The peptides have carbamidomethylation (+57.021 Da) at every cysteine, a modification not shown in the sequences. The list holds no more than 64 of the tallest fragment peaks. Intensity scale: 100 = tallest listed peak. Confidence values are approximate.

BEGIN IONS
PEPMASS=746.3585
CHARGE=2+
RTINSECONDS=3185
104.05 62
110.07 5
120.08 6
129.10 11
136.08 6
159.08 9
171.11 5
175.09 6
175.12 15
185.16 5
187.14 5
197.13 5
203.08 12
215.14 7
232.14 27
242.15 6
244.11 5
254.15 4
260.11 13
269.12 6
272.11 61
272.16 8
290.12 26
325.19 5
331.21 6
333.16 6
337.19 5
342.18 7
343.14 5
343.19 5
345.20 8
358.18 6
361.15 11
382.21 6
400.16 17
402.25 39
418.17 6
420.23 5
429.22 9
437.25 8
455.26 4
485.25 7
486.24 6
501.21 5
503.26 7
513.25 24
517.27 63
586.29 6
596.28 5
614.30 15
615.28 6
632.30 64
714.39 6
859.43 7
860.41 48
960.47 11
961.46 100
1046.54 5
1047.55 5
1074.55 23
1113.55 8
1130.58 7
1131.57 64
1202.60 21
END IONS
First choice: GTMAGLTLDN[+0.9840]DAVGR - 99%
Theoretical neutral mass: 1490.7035 Da
Precursor error: -0.7 ppm
Explained intensity: 73%
Protein match: Lipoprotein (MXAN_7039, Q1CWS1)
Organism: Myxococcus xanthus
Precursor neutral mass: 1490.702 Da
Order taken from the database: G1-T2, T7-D9
Ion assignments: 104.05 imm. M, 159.08 b2, 171.11 int GL, 175.09 int MA-CO, 175.12 y1, 187.14 int LT-CO, 197.13 int LT-H2O, 203.08 int MA, 215.14 int LT, 232.14 y2, 242.15 int AGL, 260.11 int MAG, 272.11 b3-H2O, 290.12 b3, 331.21 y3, 333.16 a4, 343.14 b4-H2O, 361.15 b4, 400.16 b5-H2O, 402.25 y4, 418.17 b5, 513.25 b6-H2O, 517.27 y5, 614.30 b7-H2O, 860.41 b9, 961.46 y9, 1074.55 y10, 1113.55 y11-H2O, 1131.57 y11, 1202.60 y12

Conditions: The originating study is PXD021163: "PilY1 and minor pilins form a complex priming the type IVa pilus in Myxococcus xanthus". The sample derives from Myxococcus xanthus DK 1622. Sample conditions: strain: DK1622 derivative. Digestion enzyme: trypsin. Mass spectrometer used: Q Exactive.